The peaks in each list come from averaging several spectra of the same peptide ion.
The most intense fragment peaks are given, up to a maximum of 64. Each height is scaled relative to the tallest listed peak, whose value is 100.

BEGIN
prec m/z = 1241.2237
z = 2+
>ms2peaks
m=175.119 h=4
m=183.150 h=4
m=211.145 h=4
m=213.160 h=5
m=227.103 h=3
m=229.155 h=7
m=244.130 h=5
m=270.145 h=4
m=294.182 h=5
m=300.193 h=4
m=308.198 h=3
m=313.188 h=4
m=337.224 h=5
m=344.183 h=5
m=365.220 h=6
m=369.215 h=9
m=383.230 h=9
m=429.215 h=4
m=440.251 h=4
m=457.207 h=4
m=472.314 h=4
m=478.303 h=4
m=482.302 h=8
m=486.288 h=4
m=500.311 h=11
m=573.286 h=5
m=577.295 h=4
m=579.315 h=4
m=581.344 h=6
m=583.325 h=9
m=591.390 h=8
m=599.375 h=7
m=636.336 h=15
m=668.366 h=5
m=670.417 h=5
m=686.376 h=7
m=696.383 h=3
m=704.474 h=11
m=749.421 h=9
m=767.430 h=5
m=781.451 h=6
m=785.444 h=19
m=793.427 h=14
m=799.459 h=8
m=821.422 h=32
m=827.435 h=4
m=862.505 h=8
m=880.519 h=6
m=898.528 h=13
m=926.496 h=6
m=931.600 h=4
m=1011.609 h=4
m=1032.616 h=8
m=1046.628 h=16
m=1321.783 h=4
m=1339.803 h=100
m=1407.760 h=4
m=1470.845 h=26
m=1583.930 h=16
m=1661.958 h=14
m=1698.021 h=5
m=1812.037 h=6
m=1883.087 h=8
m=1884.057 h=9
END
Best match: IVSSLVADIIMPPLGLLIGGIDFK, probability 99%
Molecular formula: C117H197N25O31S | Theoretical neutral mass: 2480.4328 Da | Intensity explained: 59% | Stretches of unproven order: I1-V2, S4-L5, P12-L14, G15-L16, G20-D22, F23-K24
Fragment annotation:
183.150,internal PL-CO
211.145,internal PL
213.160,b2
294.182,y2
300.193,b3
308.198,internal PPL
365.220,internal PPLG
369.215,b4-H2O
472.314,a5
478.303,internal PPLGL
482.302,b5-H2O
500.311,b5
579.315,y5
591.390,internal PPLGLL
599.375,b6
636.336,y6
670.417,b7
749.421,y7
767.430,b8-H2O
785.444,b8
862.505,y8
880.519,b9-H2O
898.528,b9
1011.609,b10
1032.616,y10
1321.783,y13-H2O
1339.803,y13
1470.845,y14
1583.930,y15
1812.037,y17
1883.087,y18

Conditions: The sample analysed here came from Escherichia coli. These are HCD spectra.